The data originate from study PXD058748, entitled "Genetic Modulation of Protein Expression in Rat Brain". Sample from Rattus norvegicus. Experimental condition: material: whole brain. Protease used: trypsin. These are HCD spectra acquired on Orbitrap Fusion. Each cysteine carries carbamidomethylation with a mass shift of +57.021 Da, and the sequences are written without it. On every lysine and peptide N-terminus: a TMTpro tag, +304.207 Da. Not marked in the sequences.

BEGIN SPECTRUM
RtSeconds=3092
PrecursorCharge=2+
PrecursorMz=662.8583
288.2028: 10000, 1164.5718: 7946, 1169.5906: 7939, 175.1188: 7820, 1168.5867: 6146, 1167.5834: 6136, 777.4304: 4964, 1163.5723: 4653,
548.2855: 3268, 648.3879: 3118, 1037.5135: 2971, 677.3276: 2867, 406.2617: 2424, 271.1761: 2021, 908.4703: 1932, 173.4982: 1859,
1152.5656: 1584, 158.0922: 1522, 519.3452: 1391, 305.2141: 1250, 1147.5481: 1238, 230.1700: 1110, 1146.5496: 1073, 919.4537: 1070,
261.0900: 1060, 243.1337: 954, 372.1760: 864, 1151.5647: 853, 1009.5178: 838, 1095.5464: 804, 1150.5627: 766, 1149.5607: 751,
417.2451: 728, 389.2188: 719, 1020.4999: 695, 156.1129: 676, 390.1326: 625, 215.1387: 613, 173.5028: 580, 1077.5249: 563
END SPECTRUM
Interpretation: TLEEMELR
Match confidence: 99%
Modified residues: only the fixed ones; Precursor mass error: -0.6 ppm; Share of listed intensity explained: 53%; Bonds covered: 7 of 7; Precursor neutral mass: 1323.702 Da; Order taken from the database: none
Ion assignments: y1-NH3+ (158.09), y1+ (175.12), int LE-CO (215.14), int LE (243.13), int EM (261.09), y2-NH3+ (271.18), y2+ (288.20), tag ion (305.21), int LEE (372.18), int EEM (390.13), b1+ (406.26), y3+ (417.25), b2+ (519.35), y4+ (548.29), b3+ (648.39), y5+ (677.33), b4+ (777.43), b5+ (908.47), y7+ (919.45), a6+ (1009.52), b6+ (1037.51)